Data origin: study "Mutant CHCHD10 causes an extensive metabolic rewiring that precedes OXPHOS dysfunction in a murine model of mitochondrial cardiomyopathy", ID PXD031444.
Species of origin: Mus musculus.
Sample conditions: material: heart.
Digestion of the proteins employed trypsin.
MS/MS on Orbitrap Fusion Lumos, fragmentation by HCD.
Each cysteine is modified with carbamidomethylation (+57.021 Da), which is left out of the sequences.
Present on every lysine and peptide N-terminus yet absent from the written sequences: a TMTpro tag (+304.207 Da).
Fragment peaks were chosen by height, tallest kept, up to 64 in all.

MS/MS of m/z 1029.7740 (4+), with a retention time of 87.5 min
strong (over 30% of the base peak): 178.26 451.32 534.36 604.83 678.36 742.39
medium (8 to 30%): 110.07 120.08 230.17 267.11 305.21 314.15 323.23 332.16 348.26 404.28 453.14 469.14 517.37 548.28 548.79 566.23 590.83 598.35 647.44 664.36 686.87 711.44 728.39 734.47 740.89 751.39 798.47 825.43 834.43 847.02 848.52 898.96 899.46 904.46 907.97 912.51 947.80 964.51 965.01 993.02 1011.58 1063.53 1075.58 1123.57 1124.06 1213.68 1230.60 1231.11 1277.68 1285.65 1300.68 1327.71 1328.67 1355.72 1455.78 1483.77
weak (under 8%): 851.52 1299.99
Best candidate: FRCPETLFQPSFIGMESAGIHETTYNSIM(+15.99)K
Confidence: very strong, 99%
Molecular formula: C171[13C]14H285N41[15N]4O54S3
Calculated mass: 4115.0452 Da
Explained intensity: 68%
Backbone bonds with an ion: 16 of 29
Measured neutral mass: 4115.067 Da
Residues whose order the peaks leave open: F1-T6, P10-S11, M15-G19, I20-E22
Matched peaks: y1 at 451.32; y2 at 598.35; y3 at 711.44; y4 at 798.47; y5 at 912.51; y6 at 1075.58; y8 at 1277.68; b6++ at 548.28; b7++ at 604.83; b8 at 1355.72; b8++ at 678.36; b9 at 1483.77; b9++ at 742.39; b11++ at 834.43; b12++ at 907.97; b13++ at 964.51; b14++ at 993.02; b19++ at 1230.60; y2-CH4SO at 534.36; y3-CH4SO at 647.44; y4-CH4SO at 734.47; y5-CH4SO at 848.52; y6-CH4SO at 1011.58; y8-CH4SO at 1213.68; b3-NH3 at 751.39; b11-H2O++ at 825.43; b12-H2O++ at 898.96; b12-NH3++ at 899.46; a8 at 1327.71; a9 at 1455.78; internal HE at 267.11; internal PSF-H2O at 314.15; internal PSF at 332.16; imm(H) at 110.07; imm(F) at 120.08; cleaved tag at 305.21; b6++ 13C at 548.79; b13++ 13C at 965.01; b19++ 13C at 1231.11